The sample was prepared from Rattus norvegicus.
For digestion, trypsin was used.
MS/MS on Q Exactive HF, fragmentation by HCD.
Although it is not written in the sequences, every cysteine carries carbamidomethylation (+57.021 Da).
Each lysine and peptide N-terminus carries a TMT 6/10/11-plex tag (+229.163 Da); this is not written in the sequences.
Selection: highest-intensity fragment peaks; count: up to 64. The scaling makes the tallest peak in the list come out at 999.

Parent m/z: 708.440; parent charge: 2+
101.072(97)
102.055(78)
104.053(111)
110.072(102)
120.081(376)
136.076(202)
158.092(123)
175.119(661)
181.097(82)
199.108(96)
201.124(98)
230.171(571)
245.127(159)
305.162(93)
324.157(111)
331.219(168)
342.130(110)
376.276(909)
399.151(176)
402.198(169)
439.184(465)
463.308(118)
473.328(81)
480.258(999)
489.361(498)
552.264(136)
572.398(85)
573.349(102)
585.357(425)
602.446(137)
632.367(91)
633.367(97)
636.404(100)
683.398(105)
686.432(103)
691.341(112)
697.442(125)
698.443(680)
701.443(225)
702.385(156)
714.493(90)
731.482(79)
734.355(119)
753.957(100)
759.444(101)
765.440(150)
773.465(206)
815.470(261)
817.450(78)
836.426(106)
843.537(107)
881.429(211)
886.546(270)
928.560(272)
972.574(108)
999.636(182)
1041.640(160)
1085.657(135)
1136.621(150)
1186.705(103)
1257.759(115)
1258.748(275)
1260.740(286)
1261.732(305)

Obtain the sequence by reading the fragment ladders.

Charge 2+ and m/z 708.440 put the neutral mass of the precursor at 1414.865 Da.

Starting from water plus a proton (19.018), the y series reads from the C-terminus:
y1 175.119: +156.101 = R
y ion 714.493: +539.374 = unidentified residues
y ion 843.537: +129.044 = E
y ion 972.574: +129.037 = E
y ion 1085.657: +113.083 = L/I
Final y -> MH+: 330.22 = T with the terminal +229.16

The b-ion series, read from the N-terminus, with a start of 1.007 (one proton):
b1 331.219: +330.212 = T with the terminal +229.16
b3 573.349: +242.130 = possibly E + L/I (order not shown)
b4 702.385: +129.036 = E
b5 815.470: +113.085 = L/I
b6 928.560: +113.090 = L/I
b7 1041.640: +113.080 = L/I
From the end of the b ladder to the whole peptide (MH+, less water): 356.22 = unidentified residues

The complement of y 175.119 lies 200.12 from b 1041.640: possibly L/I + S, or T + V (order not shown)

Together the steps give TLEELLL(200.12 Da)R, with each open stretch written as its mass. Read L as L or I.

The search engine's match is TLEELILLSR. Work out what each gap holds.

Gap 200.12 -> LS (200.116)
The peptide's calculated mass is 1414.860 Da.

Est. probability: 99%
Identified fragments: y1 +R 175.119, y6 714.493, y7 +E 843.537, y8 +E 972.574, y9 +L 1085.657, b1 +T 331.219, b3 +LE 573.349, b4 +E 702.385, b5 +L 815.470, b6 +I 928.560, b7 +L 1041.640, y1-NH3 158.092, y2-NH3 245.127, immonium E 102.055, cleaved tag 230.171